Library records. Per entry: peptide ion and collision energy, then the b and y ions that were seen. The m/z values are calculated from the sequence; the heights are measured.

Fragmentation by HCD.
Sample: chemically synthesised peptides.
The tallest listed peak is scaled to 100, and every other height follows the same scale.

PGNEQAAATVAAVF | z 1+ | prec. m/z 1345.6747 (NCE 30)
269.124,31(b3) 398.167,67(b4) 526.226,91(b5) 597.263,85(b6) 668.300,86(b7) 739.337,100(b8) 840.385,39(b9) 939.453,26(b10)
1010.490,31(b11) 1081.527,27(b12)

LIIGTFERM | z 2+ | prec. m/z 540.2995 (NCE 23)
150.058,2(y1) 227.175,54(b2) 306.159,2(y2) 340.259,9(b3) 397.281,2(b4) 427.215,28(y7^2) 435.202,2(y3) 465.774,2(b8^2)
483.758,3(y8^2) 498.329,1(b5) 582.270,8(y4) 683.318,10(y5) 740.340,50(y6) 853.424,100(y7) 966.508,4(y8)

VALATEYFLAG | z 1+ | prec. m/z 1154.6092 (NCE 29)
147.076,3(y2) 171.113,23(b2) 260.160,16(y3) 284.197,75(b3) 355.234,52(b4) 407.229,7(y4) 456.282,31(b5) 570.292,8(y5)
585.324,100(b6) 748.388,83(b7) 895.456,51(b8) 1008.540,6(b9)

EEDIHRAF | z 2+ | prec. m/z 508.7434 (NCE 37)
166.086,65(y1) 265.645,23(y4^2) 322.187,14(y5^2) 374.119,8(b3) 379.701,10(y6^2) 393.224,38(y3) 426.204,11(b7^2) 530.283,100(y4)
643.367,29(y5) 758.394,42(y6) 887.437,10(y7)